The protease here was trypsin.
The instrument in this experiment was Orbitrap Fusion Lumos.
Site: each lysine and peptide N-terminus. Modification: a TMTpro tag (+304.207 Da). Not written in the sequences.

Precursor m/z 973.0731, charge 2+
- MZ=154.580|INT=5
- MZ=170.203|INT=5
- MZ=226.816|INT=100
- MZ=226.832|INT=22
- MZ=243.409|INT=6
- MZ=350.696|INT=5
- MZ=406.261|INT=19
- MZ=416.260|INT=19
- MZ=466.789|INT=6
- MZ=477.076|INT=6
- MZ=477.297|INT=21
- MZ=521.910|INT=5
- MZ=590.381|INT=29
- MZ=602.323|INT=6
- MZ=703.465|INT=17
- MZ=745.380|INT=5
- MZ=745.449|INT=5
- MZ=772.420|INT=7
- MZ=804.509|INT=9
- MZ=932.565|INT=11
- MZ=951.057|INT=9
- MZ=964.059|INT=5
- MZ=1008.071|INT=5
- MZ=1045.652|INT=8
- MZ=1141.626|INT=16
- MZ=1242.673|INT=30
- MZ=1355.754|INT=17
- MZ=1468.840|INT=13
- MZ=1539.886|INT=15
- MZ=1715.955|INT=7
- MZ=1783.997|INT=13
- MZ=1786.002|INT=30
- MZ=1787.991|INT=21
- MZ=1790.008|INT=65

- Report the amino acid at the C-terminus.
  Arginine [R].

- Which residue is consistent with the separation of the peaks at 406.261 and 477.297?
  The spacing of 71.036 matches alanine (A), whose residue mass is 71.037.

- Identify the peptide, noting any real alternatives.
    TALITGALQGIGEGIAR, very high, 99%

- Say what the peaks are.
  y13+ = 1242.673, b3+ = 590.381, b2+ = 477.297, b1+ = 406.261, y4+ = 416.260, b4+ = 703.465, y14+ = 1355.754, y12+ = 1141.626, y16+ = 1539.886, y15+ = 1468.840, b7+ = 932.565, b5+ = 804.509, b8+ = 1045.652, y8+ = 772.420, y6+ = 602.323, parent-H2O++ = 964.059